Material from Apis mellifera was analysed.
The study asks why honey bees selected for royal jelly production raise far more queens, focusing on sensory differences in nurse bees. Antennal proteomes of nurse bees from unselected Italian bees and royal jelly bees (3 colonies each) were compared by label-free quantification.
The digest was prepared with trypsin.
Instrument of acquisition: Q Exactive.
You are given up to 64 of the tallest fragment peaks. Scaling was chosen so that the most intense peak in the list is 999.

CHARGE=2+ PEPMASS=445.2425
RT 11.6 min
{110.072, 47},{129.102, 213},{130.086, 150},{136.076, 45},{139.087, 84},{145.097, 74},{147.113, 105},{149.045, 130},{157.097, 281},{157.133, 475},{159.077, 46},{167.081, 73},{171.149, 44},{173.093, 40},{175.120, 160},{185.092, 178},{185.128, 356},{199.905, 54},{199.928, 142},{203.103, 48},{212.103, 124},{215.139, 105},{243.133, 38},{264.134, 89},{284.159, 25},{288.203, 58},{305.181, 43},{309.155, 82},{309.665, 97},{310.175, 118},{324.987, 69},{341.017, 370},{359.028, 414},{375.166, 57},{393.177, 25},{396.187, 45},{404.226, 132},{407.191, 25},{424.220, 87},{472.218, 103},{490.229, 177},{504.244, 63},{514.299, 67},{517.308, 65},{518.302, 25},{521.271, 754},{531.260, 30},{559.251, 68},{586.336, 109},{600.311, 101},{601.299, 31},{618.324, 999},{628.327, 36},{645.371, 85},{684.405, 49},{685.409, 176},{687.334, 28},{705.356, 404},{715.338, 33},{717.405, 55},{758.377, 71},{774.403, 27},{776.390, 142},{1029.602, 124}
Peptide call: LASPPNYK
Probability: 99%
Molecular formula: C41H64N10O12
Mass error: -0.1 ppm
Intensity explained: 60%
Explained peaks:
{110.072, 47} = ?,{129.102, 213} = y1-H2O,{130.086, 150} = y1-NH3,{136.076, 45} = Y immonium,{139.087, 84} = ?,{145.097, 74} = ?,{147.113, 105} = y1,{149.045, 130} = ?,{157.097, 281} = int SP-CO,{157.133, 475} = a2,{159.077, 46} = int AS,{167.081, 73} = int SP-H2O,{171.149, 44} = ?,{173.093, 40} = ?,{175.120, 160} = ?,{185.092, 178} = int SP,{185.128, 356} = b2,{199.905, 54} = ?,{199.928, 142} = ?,{203.103, 48} = ?,{212.103, 124} = int PN,{215.139, 105} = ?,{243.133, 38} = ?,{264.134, 89} = ?,{284.159, 25} = ?,{288.203, 58} = ?,{305.181, 43} = ?,{309.155, 82} = int PPN,{309.665, 97} = y5++,{310.175, 118} = y2,{324.987, 69} = ?,{341.017, 370} = ?,{359.028, 414} = ?,{375.166, 57} = int PNY,{393.177, 25} = ?,{396.187, 45} = int SPPN,{404.226, 132} = ?,{407.191, 25} = y3-NH3,{424.220, 87} = y3,{472.218, 103} = int PPNY,{490.229, 177} = ?,{504.244, 63} = y4-NH3,{514.299, 67} = ?,{517.308, 65} = ?,{518.302, 25} = ?,{521.271, 754} = y4,{531.260, 30} = ?,{559.251, 68} = ?,{586.336, 109} = ?,{600.311, 101} = ?,{601.299, 31} = y5-NH3,{618.324, 999} = y5,{628.327, 36} = ?,{645.371, 85} = ?,{684.405, 49} = ?,{685.409, 176} = ?,{687.334, 28} = ?,{705.356, 404} = y6,{715.338, 33} = ?,{717.405, 55} = ?,{758.377, 71} = y7-H2O,{774.403, 27} = ?,{776.390, 142} = y7,{1029.602, 124} = ?